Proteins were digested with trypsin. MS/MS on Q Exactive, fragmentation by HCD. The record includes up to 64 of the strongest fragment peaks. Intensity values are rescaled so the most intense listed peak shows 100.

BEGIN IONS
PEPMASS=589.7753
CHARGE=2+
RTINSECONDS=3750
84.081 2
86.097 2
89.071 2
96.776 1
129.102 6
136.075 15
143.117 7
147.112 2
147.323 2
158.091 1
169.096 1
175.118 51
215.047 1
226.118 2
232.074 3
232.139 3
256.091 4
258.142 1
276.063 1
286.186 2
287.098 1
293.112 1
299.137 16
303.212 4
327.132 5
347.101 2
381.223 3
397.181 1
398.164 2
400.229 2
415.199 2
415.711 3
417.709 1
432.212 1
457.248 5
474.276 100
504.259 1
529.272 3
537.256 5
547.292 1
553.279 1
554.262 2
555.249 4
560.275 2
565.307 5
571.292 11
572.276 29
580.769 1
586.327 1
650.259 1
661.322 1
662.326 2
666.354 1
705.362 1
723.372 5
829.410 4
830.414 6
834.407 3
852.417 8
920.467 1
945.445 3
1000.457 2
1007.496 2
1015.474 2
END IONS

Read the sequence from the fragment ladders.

Converting the precursor at m/z 589.7753 (2+) to neutral mass gives 1177.536 Da.

y ladder, read from the C-terminal end, beginning with water plus a proton (19.018):
y1 147.112: +128.094 = K
y3 381.223: +234.111 = a gap that may be A + Y, or F + S, or H + P (this step gives no order)
y5 565.307: +184.084 = a gap that may be P + S (this step gives no order)
y6 666.354: +101.047 = T
y7 723.372: +57.018 = G
y8 852.417: +129.045 = E
y9 1015.474: +163.057 = Y
Step from the last y ion to MH+: 163.07 = Y

From these steps alone: YYEGT{184.084}{234.111}K.

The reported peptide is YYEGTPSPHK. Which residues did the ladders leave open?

PS weighs 184.085, for the gap of 184.084.
PH weighs 234.112, for the gap of 234.111.
Whole peptide: calculated 1177.540 Da, measured 1177.536.

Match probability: 99%
Assignments: 147.112 -> y1, 381.223 -> y3, 565.307 -> y5, 666.354 -> y6, 723.372 -> y7, 852.417 -> y8, 1015.474 -> y9, 327.132 -> b2, 129.102 -> y1-H2O, 547.292 -> y5-H2O, 705.362 -> y7-H2O, 834.407 -> y8-H2O, 417.709 -> y8-H2O^2, 299.137 -> a2, 580.769 -> prec-H2O^2, 84.081 -> immonium K-NH3, 136.075 -> immonium Y